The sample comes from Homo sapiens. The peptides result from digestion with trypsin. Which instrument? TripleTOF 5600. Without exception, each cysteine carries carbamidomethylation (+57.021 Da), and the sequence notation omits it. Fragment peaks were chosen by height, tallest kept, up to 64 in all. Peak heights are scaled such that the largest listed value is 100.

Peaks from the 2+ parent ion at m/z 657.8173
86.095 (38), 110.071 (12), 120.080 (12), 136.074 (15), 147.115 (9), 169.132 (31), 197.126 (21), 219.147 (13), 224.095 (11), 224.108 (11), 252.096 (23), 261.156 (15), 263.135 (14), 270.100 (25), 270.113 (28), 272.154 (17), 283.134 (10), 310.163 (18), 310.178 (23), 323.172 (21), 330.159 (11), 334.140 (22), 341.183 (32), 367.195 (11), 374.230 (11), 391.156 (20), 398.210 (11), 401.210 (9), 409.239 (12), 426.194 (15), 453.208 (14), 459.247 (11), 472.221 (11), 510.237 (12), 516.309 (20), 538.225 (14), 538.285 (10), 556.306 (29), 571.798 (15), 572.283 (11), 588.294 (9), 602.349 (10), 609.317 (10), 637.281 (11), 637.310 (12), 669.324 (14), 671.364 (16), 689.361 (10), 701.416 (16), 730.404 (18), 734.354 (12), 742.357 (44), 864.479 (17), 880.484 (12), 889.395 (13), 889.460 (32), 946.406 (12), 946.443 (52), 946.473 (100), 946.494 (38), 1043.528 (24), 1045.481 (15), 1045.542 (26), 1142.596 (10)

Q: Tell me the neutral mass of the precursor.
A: 1313.620 Da, which is the difference m/z − 1.00728 multiplied by 2.

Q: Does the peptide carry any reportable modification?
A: No, nothing to report.

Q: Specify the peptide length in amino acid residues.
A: Its length is 12 residues.

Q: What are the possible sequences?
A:
- DGPVGFADFVYK [99%]

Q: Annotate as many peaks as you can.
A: 946.473 y8 | 889.460 y7 | 556.306 y4 | 270.113 b3 | 1045.542 y9 | 252.096 b3-H2O | 310.178 y2 | 334.140 int(FAD) | 136.074 immonium Y | 426.194 b5 | 571.798 y10++ | 120.080 immonium F | 409.239 y3 | 1142.596 y10 | 147.115 y1

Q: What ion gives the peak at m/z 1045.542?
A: m/z 1045.542 is identified as y9, representing the last 9 residues (VGFADFVYK), charge 1+.